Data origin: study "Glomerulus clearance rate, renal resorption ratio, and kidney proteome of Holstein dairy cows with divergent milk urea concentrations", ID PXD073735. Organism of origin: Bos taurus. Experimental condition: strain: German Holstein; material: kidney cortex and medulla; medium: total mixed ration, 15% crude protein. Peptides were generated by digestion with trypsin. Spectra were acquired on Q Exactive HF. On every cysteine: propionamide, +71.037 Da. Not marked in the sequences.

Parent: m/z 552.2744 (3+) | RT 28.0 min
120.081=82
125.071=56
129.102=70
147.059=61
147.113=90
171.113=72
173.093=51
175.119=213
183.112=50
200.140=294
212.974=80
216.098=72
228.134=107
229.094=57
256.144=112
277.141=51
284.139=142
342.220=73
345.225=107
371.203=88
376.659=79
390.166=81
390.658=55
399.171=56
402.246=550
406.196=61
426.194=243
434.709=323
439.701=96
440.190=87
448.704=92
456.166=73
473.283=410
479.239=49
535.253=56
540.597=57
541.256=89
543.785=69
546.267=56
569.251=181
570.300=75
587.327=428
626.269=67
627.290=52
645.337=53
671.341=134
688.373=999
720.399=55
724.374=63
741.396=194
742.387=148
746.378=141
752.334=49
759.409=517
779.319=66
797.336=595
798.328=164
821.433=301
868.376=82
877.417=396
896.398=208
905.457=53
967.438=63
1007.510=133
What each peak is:
y7+: 688.373
b8+: 797.336
y4+: 402.246
y8+: 759.409
y6+: 587.327
y5+: 473.283
y1+: 175.119
b9+: 896.398
y8-H2O+: 741.396
b5+: 569.251
y8-NH3+: 742.387
y7-NH3+: 671.341
y3+: 345.225
IGG internal: 228.134
b9-H2O++: 439.701
b9++: 448.704
a5+: 541.256
y8-H2O++: 371.203
b9-NH3++: 440.190
b8-H2O++: 390.166
y6-NH3+: 570.300
b4+: 456.166
IG internal: 171.113
TN internal: 216.098
y12++: 543.785
b6+: 626.269
b8-H2O+: 779.319
b10+: 967.438
GGN internal: 229.094
prec-H2O+++: 546.267
b8++: 399.171
b8-NH3++: 390.658
b13++: 627.290
AT internal: 173.093
Best hit: GSCHIGGNVATNAGGLR
Estimated confidence: 99%
Modifications: only the fixed ones; Elemental formula: C66H111N25O23S; Error: +0.5 ppm; Bond coverage: 11 of 16; Observed mass: 1653.801 Da